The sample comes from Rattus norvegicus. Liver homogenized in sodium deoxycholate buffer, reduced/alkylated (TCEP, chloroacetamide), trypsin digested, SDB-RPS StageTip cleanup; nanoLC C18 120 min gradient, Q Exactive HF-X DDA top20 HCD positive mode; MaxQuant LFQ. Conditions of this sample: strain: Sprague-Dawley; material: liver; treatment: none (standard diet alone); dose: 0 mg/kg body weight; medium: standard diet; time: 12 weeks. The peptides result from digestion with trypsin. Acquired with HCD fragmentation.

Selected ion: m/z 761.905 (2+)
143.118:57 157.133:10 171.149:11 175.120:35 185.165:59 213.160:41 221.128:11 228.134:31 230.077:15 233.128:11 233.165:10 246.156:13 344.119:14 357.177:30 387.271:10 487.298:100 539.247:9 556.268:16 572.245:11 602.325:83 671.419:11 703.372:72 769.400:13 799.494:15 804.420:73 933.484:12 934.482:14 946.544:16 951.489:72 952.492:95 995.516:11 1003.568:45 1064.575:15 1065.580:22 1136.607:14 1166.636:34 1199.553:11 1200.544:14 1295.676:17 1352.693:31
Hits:
1) [+57.0215]-LGEYGFQNAVLVR - fair, 80%
2) none of these - speculative, 20%
Measured neutral mass: 1521.795 Da
Marked peaks: a1 at 143.118, y9 at 1003.568, y1 at 175.120, y10 at 1166.636, b2 at 228.134, y12 at 1352.693, b3 at 357.177, y11 at 1295.676, y8 at 946.544, y6 at 671.419, y3 at 387.271